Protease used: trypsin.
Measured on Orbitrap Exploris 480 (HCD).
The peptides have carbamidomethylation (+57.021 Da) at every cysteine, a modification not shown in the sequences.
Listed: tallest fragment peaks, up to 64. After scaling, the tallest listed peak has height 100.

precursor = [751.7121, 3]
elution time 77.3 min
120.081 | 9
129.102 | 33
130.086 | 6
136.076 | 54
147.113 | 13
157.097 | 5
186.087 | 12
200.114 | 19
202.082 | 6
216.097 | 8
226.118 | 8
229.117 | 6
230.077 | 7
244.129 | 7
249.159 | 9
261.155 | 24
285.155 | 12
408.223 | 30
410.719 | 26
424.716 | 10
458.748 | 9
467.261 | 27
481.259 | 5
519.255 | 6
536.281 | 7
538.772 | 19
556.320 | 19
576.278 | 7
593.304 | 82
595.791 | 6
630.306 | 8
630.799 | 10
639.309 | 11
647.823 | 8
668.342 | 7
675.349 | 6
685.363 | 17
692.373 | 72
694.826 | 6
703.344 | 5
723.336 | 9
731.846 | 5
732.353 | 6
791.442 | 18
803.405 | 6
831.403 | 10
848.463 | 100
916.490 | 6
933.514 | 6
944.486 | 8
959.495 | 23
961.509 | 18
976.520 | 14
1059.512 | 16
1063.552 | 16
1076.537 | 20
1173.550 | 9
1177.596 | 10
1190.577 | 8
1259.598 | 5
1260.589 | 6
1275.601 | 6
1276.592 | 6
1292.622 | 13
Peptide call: [Carbamyl]-RKLDEYLDNSQGVVGQFNK 0.45; alternatively RK[Carbamyl]LDEYLDNSQGVVGQFNK 0.40
Same sequence; the site is what is uncertain.
Neutral mass: 2252.114 Da
Labelled peaks under the best match: 848.463 y8, 593.304 y5, 692.373 y6, 136.076 Y immonium, 129.102 y1-H2O, 408.223 y3, 261.155 y2, 959.495 y9-NH3, 1076.537 b8, 200.114 b1, 556.320 b4, 538.772 b8^2+, 791.442 y7, 961.509 b7, 685.363 b5, 1059.512 b8-NH3, 1063.552 y10, 976.520 y9, 1292.622 y12, 147.113 y1, 186.087 int(QG), 285.155 int(QGV), 639.309 b10^2+, 424.716 b6^2+, 630.799 b10-NH3^2+, 1177.596 y11, 831.403 b6-NH3, 120.081 F immonium, 1173.550 b9-NH3, 723.336 b12-NH3^2+, 216.097 int(SQ), 630.306 b10-H2O^2+, 1190.577 b9, 944.486 b7-NH3, 668.342 b5-NH3, 536.281 y4, 576.278 y5-NH3, 230.077 int(DN), 244.129 y2-NH3, 130.086 y1-NH3, 933.514 a7, 595.791 b9^2+, 732.353 b12^2+ M+1, 519.255 y4-NH3, 1275.601 y12-NH3, 229.117 int(LD), 694.826 b11-NH3^2+, 1260.589 b10-NH3, 675.349 y6-NH3, 202.082 int(NS), 1259.598 b10-H2O, 731.846 b12^2+, 157.097 int(GV), 703.344 b11^2+, 481.259 b7^2+